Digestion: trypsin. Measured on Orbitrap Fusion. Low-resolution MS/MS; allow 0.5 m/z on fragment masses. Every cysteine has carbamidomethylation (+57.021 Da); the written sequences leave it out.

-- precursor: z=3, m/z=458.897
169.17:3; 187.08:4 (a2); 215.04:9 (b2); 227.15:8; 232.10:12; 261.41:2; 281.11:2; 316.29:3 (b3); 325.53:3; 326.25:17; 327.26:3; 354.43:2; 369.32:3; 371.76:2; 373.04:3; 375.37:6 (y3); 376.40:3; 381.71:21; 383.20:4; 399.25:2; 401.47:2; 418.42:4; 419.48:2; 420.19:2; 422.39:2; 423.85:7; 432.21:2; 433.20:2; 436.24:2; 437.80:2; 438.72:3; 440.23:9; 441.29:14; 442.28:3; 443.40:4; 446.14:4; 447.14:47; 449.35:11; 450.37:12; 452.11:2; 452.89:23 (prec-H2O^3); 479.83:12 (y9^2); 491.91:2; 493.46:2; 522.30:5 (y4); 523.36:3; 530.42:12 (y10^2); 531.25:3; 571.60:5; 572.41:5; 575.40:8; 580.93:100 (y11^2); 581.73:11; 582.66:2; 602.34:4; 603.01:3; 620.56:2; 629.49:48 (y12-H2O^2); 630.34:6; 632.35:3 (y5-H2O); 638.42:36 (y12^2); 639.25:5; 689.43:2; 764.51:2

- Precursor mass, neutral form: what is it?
  Computed: 1373.669 Da. Method: (m/z − 1.00728) × 3.

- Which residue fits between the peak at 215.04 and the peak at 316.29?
  Gap 101.25: threonine (T), residue mass 101.05.

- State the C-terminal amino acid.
  R (arginine).

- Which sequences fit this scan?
  VDTTGHGGQFSLR (99%)

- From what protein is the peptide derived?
  trans-cinnamate 4-monooxygenase (KP509_32G042900, A0A8T2QUB8), residues 483 to 495.